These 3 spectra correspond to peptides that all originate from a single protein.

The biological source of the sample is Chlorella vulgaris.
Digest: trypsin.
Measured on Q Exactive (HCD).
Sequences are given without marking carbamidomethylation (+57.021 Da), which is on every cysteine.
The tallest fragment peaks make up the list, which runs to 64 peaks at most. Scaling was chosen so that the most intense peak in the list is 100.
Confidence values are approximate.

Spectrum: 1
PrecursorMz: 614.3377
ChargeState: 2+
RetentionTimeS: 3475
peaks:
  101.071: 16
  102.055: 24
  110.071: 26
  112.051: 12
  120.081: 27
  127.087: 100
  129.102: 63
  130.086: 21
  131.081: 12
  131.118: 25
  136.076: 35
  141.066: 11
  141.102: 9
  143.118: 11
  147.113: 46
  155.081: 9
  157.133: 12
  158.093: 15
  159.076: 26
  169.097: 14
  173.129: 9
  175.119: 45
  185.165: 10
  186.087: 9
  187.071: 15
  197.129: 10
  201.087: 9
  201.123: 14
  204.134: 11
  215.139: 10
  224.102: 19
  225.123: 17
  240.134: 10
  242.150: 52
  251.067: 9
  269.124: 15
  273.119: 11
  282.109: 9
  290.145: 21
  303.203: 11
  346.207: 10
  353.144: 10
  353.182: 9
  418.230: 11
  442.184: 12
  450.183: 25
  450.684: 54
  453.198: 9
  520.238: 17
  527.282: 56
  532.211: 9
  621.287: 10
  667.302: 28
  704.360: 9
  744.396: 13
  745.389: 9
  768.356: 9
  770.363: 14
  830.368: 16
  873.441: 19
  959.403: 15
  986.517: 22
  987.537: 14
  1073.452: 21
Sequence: LQLENAAAAAAGK
Confidence: firm, 99%
Assignments: 129.102 is y1-H2O; 242.150 is b2; 147.113 is y1; 102.055 is Imm-E; 986.517 is y11; 130.086 is y1-NH3; 873.441 is y10; 225.123 is b2-NH3; 101.071 is Imm-Q; 744.396 is y9; 204.134 is y2; 346.207 is y4

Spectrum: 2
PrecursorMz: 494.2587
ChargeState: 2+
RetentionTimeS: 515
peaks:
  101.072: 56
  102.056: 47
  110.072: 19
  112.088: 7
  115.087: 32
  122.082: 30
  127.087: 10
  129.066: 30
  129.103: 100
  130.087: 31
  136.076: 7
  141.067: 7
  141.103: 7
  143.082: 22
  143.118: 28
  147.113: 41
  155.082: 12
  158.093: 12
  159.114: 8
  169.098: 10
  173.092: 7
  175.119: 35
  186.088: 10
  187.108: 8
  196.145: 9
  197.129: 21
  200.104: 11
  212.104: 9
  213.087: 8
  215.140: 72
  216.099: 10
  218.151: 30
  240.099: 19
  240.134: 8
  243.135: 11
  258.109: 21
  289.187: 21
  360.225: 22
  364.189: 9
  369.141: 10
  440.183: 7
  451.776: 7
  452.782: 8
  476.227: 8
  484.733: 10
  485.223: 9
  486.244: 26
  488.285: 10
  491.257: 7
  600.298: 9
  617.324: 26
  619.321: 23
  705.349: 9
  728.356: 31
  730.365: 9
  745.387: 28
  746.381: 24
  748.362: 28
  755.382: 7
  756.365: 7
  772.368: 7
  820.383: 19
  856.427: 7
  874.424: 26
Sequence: LEQEQAAAK
Confidence: firm, 99%
Assignments: 129.103 is y1-H2O; 215.140 is a2; 101.072 is Imm-Q; 102.056 is Imm-E; 147.113 is y1; 130.087 is y1-NH3; 728.356 is y7-NH3; 218.151 is y2; 745.387 is y7; 874.424 is y8; 617.324 is y6; 360.225 is y4; 289.187 is y3; 243.135 is b2; 488.285 is y5; 364.189 is y7-H2O^2+; 600.298 is y6-NH3; 856.427 is y8-H2O

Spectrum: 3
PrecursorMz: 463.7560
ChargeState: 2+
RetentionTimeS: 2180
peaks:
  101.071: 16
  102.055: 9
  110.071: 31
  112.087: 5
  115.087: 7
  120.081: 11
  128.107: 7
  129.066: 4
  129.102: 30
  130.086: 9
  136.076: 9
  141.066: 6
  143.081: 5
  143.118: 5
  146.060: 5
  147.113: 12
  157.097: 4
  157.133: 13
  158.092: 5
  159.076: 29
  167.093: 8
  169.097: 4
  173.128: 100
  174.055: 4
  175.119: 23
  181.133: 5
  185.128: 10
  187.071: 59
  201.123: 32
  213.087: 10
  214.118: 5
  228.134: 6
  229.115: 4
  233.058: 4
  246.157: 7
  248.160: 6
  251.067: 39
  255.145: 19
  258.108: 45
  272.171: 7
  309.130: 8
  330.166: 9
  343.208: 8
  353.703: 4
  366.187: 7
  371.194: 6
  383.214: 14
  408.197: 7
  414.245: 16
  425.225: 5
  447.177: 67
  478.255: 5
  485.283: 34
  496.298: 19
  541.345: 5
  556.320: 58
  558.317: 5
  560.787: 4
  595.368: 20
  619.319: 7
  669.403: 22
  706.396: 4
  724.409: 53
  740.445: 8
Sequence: DAALAAAAPR
Confidence: firm, 99%
Assignments: 187.071 is b2; 556.320 is y6; 258.108 is b3; 485.283 is y5; 159.076 is a2; 175.119 is y1; 669.403 is y7; 255.145 is y2-NH3; 414.245 is y4; 343.208 is y3; 740.445 is y8; 272.171 is y2; 371.194 is b4; 158.092 is y1-NH3; 214.118 is AAA internal; 112.087 is Imm-R-NH3
Likely interfering peptide: TVEVIHAR (2+), giving 201.123 is b2; 246.157 is y2; 330.166 is b3; 383.214 is y3; 496.298 is y4; 595.368 is y5; 724.409 is y6

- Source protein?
  Uncharacterized protein (D9Q98_010587, A0A9D4YXY3).

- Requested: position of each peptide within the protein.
  DAALAAAAPR (487-496), LEQEQAAAK (609-617), LQLENAAAAAAGK (635-647).

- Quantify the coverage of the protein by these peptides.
  Covered residues: 32/702 (5%).